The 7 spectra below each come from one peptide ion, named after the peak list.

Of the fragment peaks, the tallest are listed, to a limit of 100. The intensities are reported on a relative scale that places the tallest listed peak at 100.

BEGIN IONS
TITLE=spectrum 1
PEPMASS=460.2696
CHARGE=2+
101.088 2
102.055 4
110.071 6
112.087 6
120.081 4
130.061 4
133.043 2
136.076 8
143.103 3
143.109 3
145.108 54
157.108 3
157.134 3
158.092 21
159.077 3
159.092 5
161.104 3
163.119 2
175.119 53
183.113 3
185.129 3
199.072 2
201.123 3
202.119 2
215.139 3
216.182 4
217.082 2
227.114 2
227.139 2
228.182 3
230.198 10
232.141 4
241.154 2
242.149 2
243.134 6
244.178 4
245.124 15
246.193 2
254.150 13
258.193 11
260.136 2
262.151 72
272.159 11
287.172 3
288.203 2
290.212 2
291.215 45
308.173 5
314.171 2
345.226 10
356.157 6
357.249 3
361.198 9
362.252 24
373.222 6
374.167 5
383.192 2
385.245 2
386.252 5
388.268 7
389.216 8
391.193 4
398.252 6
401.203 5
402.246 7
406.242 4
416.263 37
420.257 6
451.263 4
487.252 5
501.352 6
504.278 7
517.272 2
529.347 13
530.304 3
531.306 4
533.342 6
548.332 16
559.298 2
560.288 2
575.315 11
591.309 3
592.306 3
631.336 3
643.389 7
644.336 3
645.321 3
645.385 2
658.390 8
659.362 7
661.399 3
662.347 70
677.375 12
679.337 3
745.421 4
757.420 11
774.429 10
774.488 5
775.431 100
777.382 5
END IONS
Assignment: [iTRAQ4plex]-LSALESR
Probability correct: 0.98
Fragment assignments: 102.055 immonium E, 112.087 immonium R-NH3, 145.108 tag ion, 157.108 y1-H2O, 157.134 int AL-CO, 158.092 y1-NH3, 159.077 int SA, 175.119 y1, 185.129 int AL, 199.072 int ES-H2O, 215.139 int LE-CO, 217.082 int ES, 230.198 a1, 243.134 int LE, 245.124 y2-NH3, 254.150 int SAL-H2O, 258.193 b1, 262.151 y2, 272.159 int SAL, 314.171 int ALE, 345.226 b2, 374.167 y3-NH3, 388.268 a3, 391.193 y3, 398.252 b3-H2O, 401.203 int SALE, 416.263 b3, 451.263 p-H2O(2+), 487.252 y4-NH3, 501.352 a4, 504.278 y4, 529.347 b4, 575.315 y5, 644.336 y6-H2O, 645.321 y6-NH3, 658.390 b5, 662.347 y6, 745.421 b6

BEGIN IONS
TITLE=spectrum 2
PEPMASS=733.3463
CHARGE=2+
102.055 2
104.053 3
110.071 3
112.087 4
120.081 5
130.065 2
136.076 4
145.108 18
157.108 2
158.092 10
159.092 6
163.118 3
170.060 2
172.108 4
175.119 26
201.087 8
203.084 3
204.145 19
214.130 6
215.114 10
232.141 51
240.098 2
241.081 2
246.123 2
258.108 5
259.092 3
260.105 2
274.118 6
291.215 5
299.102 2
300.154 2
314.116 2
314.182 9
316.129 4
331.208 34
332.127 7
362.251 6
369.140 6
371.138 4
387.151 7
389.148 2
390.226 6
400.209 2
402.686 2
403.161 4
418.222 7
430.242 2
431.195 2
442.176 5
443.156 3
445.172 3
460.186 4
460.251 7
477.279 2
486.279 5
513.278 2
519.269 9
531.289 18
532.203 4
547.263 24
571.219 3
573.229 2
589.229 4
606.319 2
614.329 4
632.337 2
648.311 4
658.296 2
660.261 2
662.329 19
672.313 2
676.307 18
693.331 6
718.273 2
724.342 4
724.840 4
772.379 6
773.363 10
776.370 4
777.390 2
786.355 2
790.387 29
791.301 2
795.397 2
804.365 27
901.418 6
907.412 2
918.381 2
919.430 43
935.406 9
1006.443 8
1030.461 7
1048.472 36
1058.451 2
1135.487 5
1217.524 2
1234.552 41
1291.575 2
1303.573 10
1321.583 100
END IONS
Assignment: [iTRAQ4plex]-SWEEQMAEVGR
Probability correct: 0.99
Fragment assignments: 102.055 immonium E, 104.053 immonium M, 112.087 immonium R-NH3, 145.108 tag ion, 157.108 y1-H2O, 158.092 y1-NH3, 159.092 immonium W, 175.119 y1, 201.087 int AE, 203.084 int MA, 204.145 a1, 214.130 y2-H2O, 215.114 y2-NH3, 232.141 b1, 240.098 int EQ-H2O, 241.081 int EE-H2O, 258.108 int EQ, 259.092 int EE, 260.105 int QM, 300.154 int AEV, 314.116 int MAE-H2O, 314.182 y3-NH3, 316.129 int WE, 331.208 y3, 332.127 int MAE, 369.140 int EEQ-H2O, 371.138 int EQM-H2O, 387.151 int EEQ, 389.148 int EQM, 390.226 a2, 400.209 b2-H2O, 418.222 b2, 431.195 int MAEV, 445.172 int WEE, 460.186 int EQMA, 460.251 y4, 513.278 y5-H2O, 519.269 a3, 531.289 y5, 547.263 b3, 573.229 int WEEQ, 648.311 a4, 658.296 b4-H2O, 662.329 y6, 676.307 b4, 724.342 p-H2O(2+), 724.840 p-NH3(2+), 772.379 y7-H2O, 773.363 y7-NH3, 776.370 a5, 786.355 b5-H2O, 790.387 y7, 804.365 b5, 901.418 y8-H2O, 907.412 a6, 918.381 b6-NH3, 919.430 y8, 935.406 b6, 1006.443 b7, 1030.461 y9-H2O, 1048.472 y9, 1135.487 b8, 1217.524 b9-NH3, 1234.552 b9, 1291.575 b10

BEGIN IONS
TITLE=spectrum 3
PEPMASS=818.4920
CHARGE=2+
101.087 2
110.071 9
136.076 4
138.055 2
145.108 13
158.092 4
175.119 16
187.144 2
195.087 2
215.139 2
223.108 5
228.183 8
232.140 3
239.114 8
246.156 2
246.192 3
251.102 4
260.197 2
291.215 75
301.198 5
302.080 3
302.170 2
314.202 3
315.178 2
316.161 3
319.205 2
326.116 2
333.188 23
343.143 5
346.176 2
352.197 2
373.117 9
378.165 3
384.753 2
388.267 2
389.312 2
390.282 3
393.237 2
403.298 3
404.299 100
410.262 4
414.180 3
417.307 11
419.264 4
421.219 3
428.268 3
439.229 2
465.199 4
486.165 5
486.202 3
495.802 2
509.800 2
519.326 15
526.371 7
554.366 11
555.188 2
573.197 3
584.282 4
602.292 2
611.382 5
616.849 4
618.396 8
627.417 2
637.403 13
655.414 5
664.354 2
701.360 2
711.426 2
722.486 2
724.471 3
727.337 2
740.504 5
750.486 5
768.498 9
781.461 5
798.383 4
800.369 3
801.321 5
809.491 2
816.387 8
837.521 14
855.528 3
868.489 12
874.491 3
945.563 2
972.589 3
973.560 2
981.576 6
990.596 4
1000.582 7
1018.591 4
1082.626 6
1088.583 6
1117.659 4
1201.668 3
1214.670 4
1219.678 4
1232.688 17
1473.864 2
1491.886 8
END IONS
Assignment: [iTRAQ4plex]-K[iTRAQ4plex]HTLSYVDIK[iTRAQ4plex]
Probability correct: 0.99
Fragment assignments: 110.071 immonium H, 136.076 immonium Y, 145.108 tag ion, 187.144 int TL-CO, 215.139 int TL, 223.108 int SY-CO, 239.114 int HT, 251.102 int SY, 291.215 y1, 302.170 int TLS, 352.197 int HTL, 378.165 int YVD, 389.312 a1, 404.299 y2, 417.307 b1, 419.264 b5-H2O(2+), 428.268 b5(2+), 439.229 int HTLS, 465.199 int SYVD, 509.800 b6(2+), 519.326 y3, 526.371 a2, 554.366 b2, 616.849 b8(2+), 618.396 y4, 627.417 a3, 637.403 b3-H2O, 655.414 b3, 740.504 a4, 750.486 b4-H2O, 768.498 b4, 781.461 y5, 809.491 p-H2O(2+), 837.521 b5-H2O, 855.528 b5, 868.489 y6, 981.576 y7, 990.596 a6, 1000.582 b6-H2O, 1018.591 b6, 1082.626 y8, 1117.659 b7, 1201.668 y9-H2O, 1214.670 b8-H2O, 1219.678 y9, 1232.688 b8

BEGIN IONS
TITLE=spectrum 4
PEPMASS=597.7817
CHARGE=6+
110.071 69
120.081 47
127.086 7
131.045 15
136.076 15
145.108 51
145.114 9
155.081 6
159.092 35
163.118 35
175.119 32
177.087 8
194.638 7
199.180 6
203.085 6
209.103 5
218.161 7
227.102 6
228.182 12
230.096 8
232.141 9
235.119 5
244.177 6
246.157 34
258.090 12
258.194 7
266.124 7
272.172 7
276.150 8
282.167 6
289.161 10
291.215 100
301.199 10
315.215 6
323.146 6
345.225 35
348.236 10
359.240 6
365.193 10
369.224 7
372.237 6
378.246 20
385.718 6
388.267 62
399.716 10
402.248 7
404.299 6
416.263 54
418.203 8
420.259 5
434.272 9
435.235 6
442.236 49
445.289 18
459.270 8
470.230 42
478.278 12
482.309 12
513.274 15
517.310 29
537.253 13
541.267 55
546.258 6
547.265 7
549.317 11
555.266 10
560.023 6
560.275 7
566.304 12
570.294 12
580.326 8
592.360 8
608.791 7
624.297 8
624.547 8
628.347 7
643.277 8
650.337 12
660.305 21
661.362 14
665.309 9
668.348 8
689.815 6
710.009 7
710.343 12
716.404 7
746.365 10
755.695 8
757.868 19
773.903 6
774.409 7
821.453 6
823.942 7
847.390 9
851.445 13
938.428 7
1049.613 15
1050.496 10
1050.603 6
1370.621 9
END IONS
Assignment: [iTRAQ4plex]-TLTSGGHAEHEGK[iTRAQ4plex]PYC[Carbamidomethyl]NHPC[Carbamidomethyl]YSAM[Oxidation]FGPK[iTRAQ4plex]
Probability correct: 0.90
Fragment assignments: 110.071 immonium H, 120.081 immonium F, 136.076 immonium Y, 145.108 tag ion, 194.638 y2(2+), 218.161 a1, 246.157 b1, 266.124 int GHA, 291.215 y1, 323.146 int GGHA, 359.240 b2, 388.267 y2, 399.716 b7(2+), 435.235 b8(2+), 445.289 y3, 459.270 int EGK[iTRAQ4plex], 592.360 y4, 661.362 b6, 710.009 b17(3+), 710.343 b17(3+) iso1, 755.695 b18(3+), 851.445 b8-H2O

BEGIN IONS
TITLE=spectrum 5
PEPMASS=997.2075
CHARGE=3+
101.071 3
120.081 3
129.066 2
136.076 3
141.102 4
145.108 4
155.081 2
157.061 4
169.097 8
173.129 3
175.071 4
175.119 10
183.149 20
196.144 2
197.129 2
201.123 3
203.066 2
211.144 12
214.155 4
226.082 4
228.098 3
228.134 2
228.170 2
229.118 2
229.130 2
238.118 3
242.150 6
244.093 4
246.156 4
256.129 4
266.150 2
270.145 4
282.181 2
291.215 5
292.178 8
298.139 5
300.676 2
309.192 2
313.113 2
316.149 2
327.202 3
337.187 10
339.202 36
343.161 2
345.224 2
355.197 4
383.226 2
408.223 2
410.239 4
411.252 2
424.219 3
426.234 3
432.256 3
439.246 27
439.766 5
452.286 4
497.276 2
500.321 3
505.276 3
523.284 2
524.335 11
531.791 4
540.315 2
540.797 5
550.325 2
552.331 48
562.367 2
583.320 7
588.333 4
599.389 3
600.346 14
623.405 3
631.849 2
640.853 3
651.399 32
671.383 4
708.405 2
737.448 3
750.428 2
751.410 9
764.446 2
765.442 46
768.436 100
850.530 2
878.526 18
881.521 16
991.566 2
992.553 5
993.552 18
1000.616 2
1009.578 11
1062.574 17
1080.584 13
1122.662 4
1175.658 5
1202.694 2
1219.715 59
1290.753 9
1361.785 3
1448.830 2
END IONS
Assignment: [iTRAQ4plex]-FFIVNIDSLSSSSSAAPIQIPAPASVAR
Probability correct: 0.99
Fragment assignments: 101.071 immonium Q, 120.081 immonium F, 141.102 int AP-CO, 145.108 tag ion, 157.061 int SS-H2O, 169.097 int AP, 173.129 int SL-CO, 175.071 int SS, 175.119 y1, 183.149 int PI-CO, 201.123 int SL, 203.066 int DS, 211.144 int PI, 214.155 int IQ-CO, 228.134 int NI, 229.118 int ID, 229.130 y2-NH3, 238.118 int PAS-H2O, 242.150 int IQ, 246.156 y2, 256.129 int PAS, 266.150 int PAP, 282.181 int API, 292.178 b1, 298.139 int IDS-H2O, 300.676 y6(2+), 316.149 int IDS, 327.202 int IVN, 337.187 int PAPA, 339.202 int PIQ, 343.161 int NID, 345.224 y3, 355.197 int PASV, 410.239 int APIQ, 411.252 a2, 424.219 int PAPAS, 426.234 int PASVA, 432.256 y4, 439.246 b2, 452.286 int PIQI, 523.284 int PAPASV, 524.335 a3, 552.331 b3, 583.320 y6-NH3, 600.346 y6, 623.405 a4, 651.399 b4, 671.383 y7, 737.448 a5, 750.428 y8-H2O, 751.410 y8-NH3, 765.442 b5, 768.436 y8, 850.530 a6, 878.526 b6, 881.521 y9, 991.566 y10-H2O, 992.553 y10-NH3, 993.552 b7, 1009.578 y10, 1062.574 b8-H2O, 1080.584 b8, 1122.662 y11, 1175.658 b9-H2O, 1202.694 y12-NH3, 1219.715 y12, 1290.753 y13, 1361.785 y14, 1448.830 y15

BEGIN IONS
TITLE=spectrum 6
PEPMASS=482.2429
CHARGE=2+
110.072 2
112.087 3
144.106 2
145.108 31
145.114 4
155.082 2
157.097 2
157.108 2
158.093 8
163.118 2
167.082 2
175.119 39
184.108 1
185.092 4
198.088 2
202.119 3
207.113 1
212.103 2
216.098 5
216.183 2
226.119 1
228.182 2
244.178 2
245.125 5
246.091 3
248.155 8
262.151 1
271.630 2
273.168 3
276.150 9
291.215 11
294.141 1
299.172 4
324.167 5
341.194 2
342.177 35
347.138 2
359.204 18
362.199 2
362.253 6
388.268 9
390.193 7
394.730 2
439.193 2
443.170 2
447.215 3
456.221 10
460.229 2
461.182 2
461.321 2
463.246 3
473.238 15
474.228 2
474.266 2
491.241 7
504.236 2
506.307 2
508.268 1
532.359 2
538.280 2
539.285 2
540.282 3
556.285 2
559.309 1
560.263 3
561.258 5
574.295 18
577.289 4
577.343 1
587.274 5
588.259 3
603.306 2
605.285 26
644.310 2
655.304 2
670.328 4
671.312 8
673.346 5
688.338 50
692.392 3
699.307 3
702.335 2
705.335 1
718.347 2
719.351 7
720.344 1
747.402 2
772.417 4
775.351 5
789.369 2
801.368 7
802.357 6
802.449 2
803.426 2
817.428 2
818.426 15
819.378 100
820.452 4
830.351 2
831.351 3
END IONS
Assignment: [iTRAQ4plex]-MNTNPSR
Probability correct: 0.99
Fragment assignments: 112.087 immonium R-NH3, 145.108 tag ion, 157.097 int PS-CO, 157.108 y1-H2O, 158.093 y1-NH3, 167.082 int PS-H2O, 175.119 y1, 184.108 int NP-CO, 185.092 int PS, 198.088 int NT-H2O, 212.103 int NP, 216.098 int NT, 245.125 y2-NH3, 248.155 a1, 262.151 y2, 276.150 b1, 341.194 y3-H2O, 342.177 y3-NH3, 359.204 y3, 362.199 a2, 390.193 b2, 456.221 y4-NH3, 463.246 a3, 491.241 b3, 556.285 y5-H2O, 574.295 y5, 577.289 a4, 587.274 b4-H2O, 588.259 b4-NH3, 605.285 b4, 670.328 y6-H2O, 671.312 y6-NH3, 688.338 y6, 702.335 b5, 789.369 b6

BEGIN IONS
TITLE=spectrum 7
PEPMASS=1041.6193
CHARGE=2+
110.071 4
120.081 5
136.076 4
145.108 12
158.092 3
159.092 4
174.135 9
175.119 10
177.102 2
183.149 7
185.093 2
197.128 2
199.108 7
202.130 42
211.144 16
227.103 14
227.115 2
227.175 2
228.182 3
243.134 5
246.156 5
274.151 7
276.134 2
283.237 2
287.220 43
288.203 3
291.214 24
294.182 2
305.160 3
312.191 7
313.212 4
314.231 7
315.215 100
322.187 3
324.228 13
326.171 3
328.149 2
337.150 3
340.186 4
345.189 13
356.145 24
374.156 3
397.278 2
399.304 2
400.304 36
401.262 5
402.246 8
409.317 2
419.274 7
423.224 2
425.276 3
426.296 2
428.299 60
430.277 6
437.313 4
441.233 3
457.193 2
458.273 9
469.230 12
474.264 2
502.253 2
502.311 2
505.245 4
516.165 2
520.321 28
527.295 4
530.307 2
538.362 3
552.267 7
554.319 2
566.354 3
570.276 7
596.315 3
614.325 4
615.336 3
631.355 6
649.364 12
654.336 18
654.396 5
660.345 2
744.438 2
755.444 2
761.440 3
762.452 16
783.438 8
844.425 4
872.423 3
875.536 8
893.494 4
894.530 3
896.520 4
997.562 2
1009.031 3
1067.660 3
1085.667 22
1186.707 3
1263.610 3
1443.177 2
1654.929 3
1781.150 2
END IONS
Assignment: [iTRAQ4plex]-GLLPEELTPLILETQK[iTRAQ4plex]
Probability correct: 0.99
Fragment assignments: 145.108 tag ion, 174.135 a1, 183.149 int LP-CO, 199.108 int TP, 202.130 b1, 211.144 int LP, 227.103 int PE, 227.175 int LL, 243.134 int EL, 287.220 a2, 291.214 y1, 294.182 int LTP-H2O, 312.191 int LTP, 315.215 b2, 324.228 int LLP, 340.186 int LPE, 356.145 int PEE, 400.304 a3, 401.262 y2-H2O, 402.246 y2-NH3, 419.274 y2, 425.276 int LTPL, 428.299 b3, 437.313 int PLIL, 441.233 int ELTP, 469.230 int LPEE, 502.311 y3-H2O, 520.321 y3, 566.354 int PLILE, 570.276 int PEELT, 631.355 y4-H2O, 649.364 y4, 654.396 b5, 744.438 y5-H2O, 755.444 a6, 762.452 y5, 783.438 b6, 875.536 y6, 896.520 b7, 997.562 b8, 1067.660 y8-H2O, 1085.667 y8, 1186.707 y9, 1654.929 y13

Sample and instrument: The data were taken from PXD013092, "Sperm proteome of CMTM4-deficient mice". Species of origin: Mus musculus. Sample conditions: material: sperm; itraq mix: Cmtm4 knockout and wild type. The proteins had been digested by trypsin. Measured on Q Exactive.